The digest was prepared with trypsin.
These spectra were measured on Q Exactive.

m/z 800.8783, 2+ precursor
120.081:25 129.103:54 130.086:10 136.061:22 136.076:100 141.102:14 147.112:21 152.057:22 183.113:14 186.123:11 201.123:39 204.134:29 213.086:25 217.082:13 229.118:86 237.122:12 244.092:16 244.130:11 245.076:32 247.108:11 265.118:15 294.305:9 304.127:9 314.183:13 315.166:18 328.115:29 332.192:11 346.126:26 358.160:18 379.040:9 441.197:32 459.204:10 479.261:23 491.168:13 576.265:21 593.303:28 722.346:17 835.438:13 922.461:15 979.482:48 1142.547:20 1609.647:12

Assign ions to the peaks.
147.11 [y_1 +K], 204.13 [y_2 +G], 332.19 [y_3 +Q], 479.26 [y_4 +F], 593.30 [y_5 +N], 722.35 [y_6 +E], 922.46 [y_8 +SL], 979.48 [y_9 +G], 1142.55 [y_10 +Y], 229.12 [b_2 +ID], 358.16 [b_3 +E], 459.20 [b_4 +T], 129.10 [y_1-H2O], 130.09 [y_1-NH3], 186.12 [y_2-H2O], 314.18 [y_3-H2O], 315.17 [y_3-NH3], 441.20 [b_4-H2O], 201.12 [a_2], 217.08 [int. DE-CO], 237.12 [int. TY-CO], 244.09 [int. EN], 245.08 [int. DE], 247.11 [int. TY-H2O], 265.12 [int. TY], 328.12 [int. DET-H2O], 346.13 [int. DET], 120.08 [Imm-F], 136.08 [Imm-Y]

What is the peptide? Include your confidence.
IDETYGSLENFQGK (prob. 99%)